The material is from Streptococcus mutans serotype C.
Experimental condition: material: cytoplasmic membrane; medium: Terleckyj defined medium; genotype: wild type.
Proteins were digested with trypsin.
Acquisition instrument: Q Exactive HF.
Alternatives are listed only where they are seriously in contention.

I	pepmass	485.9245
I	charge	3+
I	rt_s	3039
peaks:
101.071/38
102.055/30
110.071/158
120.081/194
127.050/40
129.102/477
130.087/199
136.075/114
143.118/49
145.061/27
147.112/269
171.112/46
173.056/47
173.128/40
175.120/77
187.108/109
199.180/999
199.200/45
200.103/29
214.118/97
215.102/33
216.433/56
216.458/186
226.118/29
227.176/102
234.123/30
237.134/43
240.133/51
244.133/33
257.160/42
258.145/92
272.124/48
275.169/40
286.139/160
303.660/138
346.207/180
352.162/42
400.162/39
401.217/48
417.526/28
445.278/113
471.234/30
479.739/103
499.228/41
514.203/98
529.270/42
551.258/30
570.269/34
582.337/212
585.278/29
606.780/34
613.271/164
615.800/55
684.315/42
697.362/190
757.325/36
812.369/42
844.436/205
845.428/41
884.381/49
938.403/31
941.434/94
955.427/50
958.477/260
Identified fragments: 147.112: y1 +K; 275.169: y2 +Q; 346.207: y3 +A; 445.278: y4 +V; 582.337: y5 +H; 697.362: y6 +D; 844.436: y7 +F; 958.477: y8 +N; 479.739: y8^2+; 529.270: y9^2+ +V; 227.176: b2 +LI; 129.102: y1-H2O; 130.087: y1-NH3; 257.160: y2-H2O; 258.145: y2-NH3; 941.434: y8-NH3; 471.234: y8-NH3^2+; 606.780: y11-NH3^2+; 199.180: a2; 143.118: internal-IG-CO; 145.061: internal-GD-CO; 171.112: internal-IG; 173.056: internal-GD; 187.108: internal-DV-CO; 200.103: internal-AQ; 214.118: internal-VN; 215.102: internal-DV; 237.134: internal-HV; 272.124: internal-GDV; 286.139: internal-IGD; 352.162: internal-DHV; 400.162: internal-FDH; 499.228: internal-FDHV; 514.203: internal-NFDH; 101.071: imm. Q; 110.071: imm. H; 120.081: imm. F
Match: LIGDVNFDHVAQK
Estimated confidence: near certain, 99%
Mods: none; Formula: C65H102N18O20; Monoisotopic mass: 1454.7518 Da; Precursor mass error: -0.1 ppm; Share of listed intensity explained: 76%; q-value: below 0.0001; Protein: Bifunctional protein FolD (folD, Q8DVC1); Species: Streptococcus mutans; Precursor neutral mass: 1454.752 Da; Residues whose order the peaks leave open: G3-D4